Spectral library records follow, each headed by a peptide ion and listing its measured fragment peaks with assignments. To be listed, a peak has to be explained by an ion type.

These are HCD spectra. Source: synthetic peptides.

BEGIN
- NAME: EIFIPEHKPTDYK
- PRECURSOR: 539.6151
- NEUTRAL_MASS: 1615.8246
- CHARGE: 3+
M/Z,Relative [%],Annotation
110.071,28,immonium H
120.081,100,immonium F
129.102,47,y(1)-18
130.086,16,y(1)-17
136.076,13,immonium Y
147.113,33,y(1)
199.108,18,internal PT
215.139,82,a(2)
225.123,7,b(2)-18
227.103,13,internal PE
233.165,51,internal IF-28
243.133,12,b(2)
249.098,6,internal EH-18
261.160,8,internal IF
266.161,34,internal HK
267.109,8,internal EH
292.165,7,y(2)-18
310.176,79,y(2)
314.134,11,internal PTD
364.161,22,internal PEH
372.191,12,b(3)-18
377.195,4,internal EHK-18
395.204,5,internal EHK
425.202,6,y(3)
442.230,7,internal KPTD
444.732,23,y(7)(2+)
492.257,26,internal PEHK
500.247,6,y(8)-18(2+)
509.251,5,y(8)(2+)
526.247,4,y(4)
548.777,6,y(9)-18(2+)
557.780,65,y(9)(2+)
605.291,10,y(5)-18
614.324,4,y(10)(2+)
623.303,70,y(5)
733.384,4,y(6)-18
751.399,20,y(6)
888.459,15,y(7)
1017.498,4,y(8)
1114.551,14,y(9)
END
P(correct): 0.99

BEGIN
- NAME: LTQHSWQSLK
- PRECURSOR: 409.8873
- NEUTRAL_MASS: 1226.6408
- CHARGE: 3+
M/Z,Relative [%],Annotation
110.071,66,immonium H
129.102,58,y(1)-18
130.086,45,y(1)-17
147.113,81,y(1)
159.091,11,immonium W
187.144,38,a(2)
212.103,8,internal TQ-18
215.139,16,b(2)
225.098,20,internal HS
230.113,35,internal TQ
260.197,24,y(2)
274.119,10,internal SW
347.229,50,y(3)
349.162,14,internal TQH-18
367.173,28,internal TQH
402.176,11,internal SWQ
434.226,52,y(7)-18(2+)
443.232,94,y(7)(2+)
454.205,12,internal TQHS
457.277,12,y(4)-18
458.261,22,y(4)-17
475.287,29,y(4)
498.257,42,y(8)-18(2+)
498.753,51,y(8)-17(2+)
539.234,14,internal QHSW
548.781,11,y(9)-18(2+)
549.281,16,b(5)-18
557.785,36,y(9)(2+)
661.367,41,y(5)
730.389,8,y(6)-18
748.399,100,y(6)
867.446,15,y(7)-18
885.458,73,y(7)
END
P(correct): 0.99